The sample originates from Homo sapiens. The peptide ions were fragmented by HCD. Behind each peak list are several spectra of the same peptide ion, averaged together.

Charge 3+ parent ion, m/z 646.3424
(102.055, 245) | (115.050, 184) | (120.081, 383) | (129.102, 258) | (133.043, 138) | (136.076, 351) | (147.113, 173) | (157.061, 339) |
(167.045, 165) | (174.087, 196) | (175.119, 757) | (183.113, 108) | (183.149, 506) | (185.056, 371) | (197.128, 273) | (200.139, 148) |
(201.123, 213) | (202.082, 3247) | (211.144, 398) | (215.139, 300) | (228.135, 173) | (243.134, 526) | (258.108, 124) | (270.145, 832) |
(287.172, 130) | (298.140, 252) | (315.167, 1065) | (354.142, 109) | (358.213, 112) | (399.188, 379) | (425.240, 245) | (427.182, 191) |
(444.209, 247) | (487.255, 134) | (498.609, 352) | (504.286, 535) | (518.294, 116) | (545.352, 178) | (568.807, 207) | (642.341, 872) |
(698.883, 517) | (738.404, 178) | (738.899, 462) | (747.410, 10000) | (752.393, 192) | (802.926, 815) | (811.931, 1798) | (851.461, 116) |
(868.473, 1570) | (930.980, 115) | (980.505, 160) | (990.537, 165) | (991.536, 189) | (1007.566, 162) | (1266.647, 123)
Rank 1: SNLEPLFEGYIETLRR [high]
Modifications: none
Chemical formula: C87H137N23O27
Cleavages seen: 9 of 15
Order not fixed by the main ion series: S1-N2, G9-E12, T13-R15
Fragment ions: [(102.055, "Imm-E"), (120.081, "Imm-F"), (136.076, "Imm-Y"), (174.087, "a2"), (175.119, "y1"), (183.149, "int(PL-28)"), (185.056, "b2-17"), (197.128, "int(TL-18)"), (200.139, "int(NL-28)"), (202.082, "b2"), (211.144, "int(PL)"), (215.139, "int(TL)"), (228.135, "int(NL)"), (243.134, "int(LE)"), (287.172, "a3"), (298.140, "b3-17"), (315.167, "b3"), (358.213, "int(PLF)"), (427.182, "b4-17"), (444.209, "b4"), (487.255, "int(EPLF)"), (504.286, "y8(2+)"), (545.352, "y4"), (568.807, "y9(2+)"), (642.341, "y10(2+)"), (698.883, "y11(2+)"), (738.404, "y12-18(2+)"), (738.899, "y12-17(2+)"), (747.410, "y12(2+)"), (802.926, "y13-18(2+)"), (811.931, "y13(2+)"), (868.473, "y14(2+)"), (990.537, "y8-17"), (991.536, "y8-17 13C"), (1007.566, "y8"), (1266.647, "y10-17")]